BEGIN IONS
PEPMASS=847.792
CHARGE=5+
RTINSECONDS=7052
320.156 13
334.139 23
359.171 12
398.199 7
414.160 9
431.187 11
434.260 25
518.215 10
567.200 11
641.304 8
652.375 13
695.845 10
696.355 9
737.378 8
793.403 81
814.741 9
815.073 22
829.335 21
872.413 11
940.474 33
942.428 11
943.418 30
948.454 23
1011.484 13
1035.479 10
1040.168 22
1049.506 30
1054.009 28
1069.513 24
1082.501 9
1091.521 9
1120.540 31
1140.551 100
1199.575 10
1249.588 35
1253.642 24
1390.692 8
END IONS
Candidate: STNQSNENDQSSLSQHNEKPGSAQFEHIAEFPFDSTVK (confidence 90%)
PTMs: none | Chemical formula: C179H268N52O68 | Bond coverage: 13 of 37 | Measured neutral mass: 4233.924 Da | Stretches of unproven order: S1-Q4, N6-D9, Q10-Q15, H16-K19, P20-E26, F33-D34, S35-K38
Peak assignments:
- b4-NH3, 414.160
- b4, 431.187
- y4, 434.260
- b5, 518.215
- y12^2, 695.845
- y6, 696.355
- y7, 793.403
- y23^3, 872.413
- y8, 940.474
- y19^2, 1054.009
- y9, 1069.513
- y29^3, 1082.501
- y10, 1140.551
- y11, 1253.642
- y12, 1390.692

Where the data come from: Organism: Saccharomyces cerevisiae. Experimental condition: material: whole cell lysate, affinity pulldown eluate; medium: YPD; time: mid-exponential phase. The enzyme used for digestion was trypsin. Instrument for these spectra: Q Exactive.